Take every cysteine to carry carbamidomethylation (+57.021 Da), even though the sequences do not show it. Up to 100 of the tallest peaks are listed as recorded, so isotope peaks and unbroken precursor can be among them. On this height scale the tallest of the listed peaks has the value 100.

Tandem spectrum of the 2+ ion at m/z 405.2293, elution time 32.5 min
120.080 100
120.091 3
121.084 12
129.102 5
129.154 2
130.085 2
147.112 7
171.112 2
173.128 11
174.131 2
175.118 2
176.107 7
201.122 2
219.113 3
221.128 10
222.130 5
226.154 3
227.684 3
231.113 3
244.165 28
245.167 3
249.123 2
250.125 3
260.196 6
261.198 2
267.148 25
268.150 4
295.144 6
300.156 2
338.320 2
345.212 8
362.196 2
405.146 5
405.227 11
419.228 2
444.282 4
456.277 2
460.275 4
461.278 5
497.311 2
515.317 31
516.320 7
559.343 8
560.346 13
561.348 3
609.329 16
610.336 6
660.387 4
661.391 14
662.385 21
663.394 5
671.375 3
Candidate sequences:
* FFLGTPK - 98%
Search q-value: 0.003 | Organism: Homo sapiens | Neutral mass: 808.444 Da | Specificity: one end was not made by the enzyme | Order taken from the database: L3-G4
Fragment ions: imm(F) (120.080); imm(F) isotope (121.084); y1-18 (129.102); y1-17 (130.085); y1 (147.112); LG internal (171.112); y2-18 (226.154); y2 (244.165); y2 isotope (245.167); a2 (267.148); a2 isotope (268.150); b2 (295.144); y3 (345.212); precursor^2+ (405.227); FLGT internal (419.228); y5-18 (497.311); y5 (515.317); y5 isotope (516.320); y6 (662.385); y6 isotope (663.394)

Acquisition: Sample from Homo sapiens. Sample conditions: material: colon biopsy tissue; clinical group: severe ulcerative colitis; treatment: none (no infliximab history). The digestion used trypsin. Recorded with HCD fragmentation (instrument: Orbitrap Exploris 480).